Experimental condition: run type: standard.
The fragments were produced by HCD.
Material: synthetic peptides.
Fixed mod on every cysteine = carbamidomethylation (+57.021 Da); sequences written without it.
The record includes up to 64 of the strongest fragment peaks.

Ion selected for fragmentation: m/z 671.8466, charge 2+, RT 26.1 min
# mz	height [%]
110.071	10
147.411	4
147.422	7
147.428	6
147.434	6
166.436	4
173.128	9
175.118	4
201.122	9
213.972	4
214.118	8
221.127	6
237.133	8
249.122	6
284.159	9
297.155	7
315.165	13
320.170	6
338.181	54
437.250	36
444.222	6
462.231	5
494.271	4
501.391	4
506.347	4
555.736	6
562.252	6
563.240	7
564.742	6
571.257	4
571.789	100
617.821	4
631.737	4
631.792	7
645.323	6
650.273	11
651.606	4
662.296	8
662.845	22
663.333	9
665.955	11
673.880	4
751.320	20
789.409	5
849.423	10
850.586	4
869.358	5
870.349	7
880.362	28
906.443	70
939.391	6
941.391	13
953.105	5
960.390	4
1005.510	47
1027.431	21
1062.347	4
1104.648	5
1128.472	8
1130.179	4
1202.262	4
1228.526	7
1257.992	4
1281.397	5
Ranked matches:
1. SLHVGTQCALTR 0.90
Modified residues: only the fixed ones; Elemental formula: C55H95N19O18S; Mass error: -2.7 ppm; Explained intensity: 53%; Bonds covered: 5 of 11; Residues whose order the peaks leave open: S1-L2, T6-T11
Annotation:
175.12,y1
849.42,y7
906.44,y8
1005.51,y9
571.79,y10²⁺
201.12,b2
338.18,b3
437.25,b4
494.27,b5
320.17,b3-H2O
173.13,a2
662.85,precursor-H2O²⁺
663.33,precursor-NH3²⁺
237.13,internal-HV
110.07,Imm-H